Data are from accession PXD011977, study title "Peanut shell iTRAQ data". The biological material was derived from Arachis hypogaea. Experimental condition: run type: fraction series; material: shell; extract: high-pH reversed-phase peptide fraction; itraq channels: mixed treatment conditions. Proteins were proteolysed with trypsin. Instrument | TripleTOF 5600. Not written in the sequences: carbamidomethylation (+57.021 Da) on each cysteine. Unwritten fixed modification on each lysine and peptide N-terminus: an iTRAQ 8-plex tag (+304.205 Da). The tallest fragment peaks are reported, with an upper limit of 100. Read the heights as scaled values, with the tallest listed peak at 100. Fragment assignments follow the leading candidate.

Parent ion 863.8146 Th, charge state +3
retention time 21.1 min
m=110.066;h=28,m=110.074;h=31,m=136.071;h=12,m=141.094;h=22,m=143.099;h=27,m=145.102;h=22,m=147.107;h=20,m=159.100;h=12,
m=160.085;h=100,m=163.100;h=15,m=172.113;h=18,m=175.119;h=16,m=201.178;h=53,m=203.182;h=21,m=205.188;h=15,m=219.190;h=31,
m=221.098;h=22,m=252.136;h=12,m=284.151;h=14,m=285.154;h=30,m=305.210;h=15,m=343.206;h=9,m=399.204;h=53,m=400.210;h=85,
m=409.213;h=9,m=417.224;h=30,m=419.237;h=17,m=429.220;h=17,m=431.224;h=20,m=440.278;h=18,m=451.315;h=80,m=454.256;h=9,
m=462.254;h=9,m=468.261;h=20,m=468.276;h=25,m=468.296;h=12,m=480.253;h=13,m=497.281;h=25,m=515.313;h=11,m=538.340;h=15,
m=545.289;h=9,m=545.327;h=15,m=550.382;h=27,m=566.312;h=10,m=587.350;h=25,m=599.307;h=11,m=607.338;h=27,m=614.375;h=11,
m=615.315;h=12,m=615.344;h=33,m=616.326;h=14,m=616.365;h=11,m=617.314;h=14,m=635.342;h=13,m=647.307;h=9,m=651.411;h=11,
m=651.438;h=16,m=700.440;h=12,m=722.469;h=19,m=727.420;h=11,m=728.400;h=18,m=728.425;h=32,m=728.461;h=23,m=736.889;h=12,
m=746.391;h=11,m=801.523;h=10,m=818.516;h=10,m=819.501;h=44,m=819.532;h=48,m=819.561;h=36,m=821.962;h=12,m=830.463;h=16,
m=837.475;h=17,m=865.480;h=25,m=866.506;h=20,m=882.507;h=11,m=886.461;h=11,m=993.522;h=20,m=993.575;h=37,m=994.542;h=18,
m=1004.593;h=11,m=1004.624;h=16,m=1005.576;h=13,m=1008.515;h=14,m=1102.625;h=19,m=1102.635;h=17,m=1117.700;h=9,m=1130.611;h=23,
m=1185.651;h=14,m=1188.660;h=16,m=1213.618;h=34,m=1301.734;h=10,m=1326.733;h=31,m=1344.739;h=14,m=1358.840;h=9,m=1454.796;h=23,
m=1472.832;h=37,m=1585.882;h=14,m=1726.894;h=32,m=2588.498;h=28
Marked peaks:
451.32: y(1) +K
550.38: y(2) +V
651.44: y(3) +T
722.47: y(4) +A
819.53: y(5) +P
1004.59: y(7) +GQ
1117.70: y(8) +L
1358.84: y(10) +IQ
468.28: b(1) +Y
615.34: b(2) +F
728.43: b(3) +L
865.48: b(4) +H
497.28: b(5)(2+) +Q
1130.61: b(6) +H
616.33: b(7)(2+) +T
1344.74: b(8) +I
736.89: b(9)(2+) +Q
1585.88: b(10) +L
821.96: b(11)(2+) +G
801.52: y(5)-18
614.38: y(9)-18(2+)
1326.73: b(8)-18
1454.80: b(9)-18
728.40: b(9)-17(2+)
440.28: a(1)
587.35: a(2)
700.44: a(3)
110.07: imm. H
Assignment: YFLHQHTIQLGQPATVK
Estimated confidence: confident, 99%
Calculated mass: 2588.4689 Da
Mass error: -18.1 ppm
Share of listed intensity explained: 29%
Cleavages seen: 16 of 16
Measured neutral mass: 2588.422 Da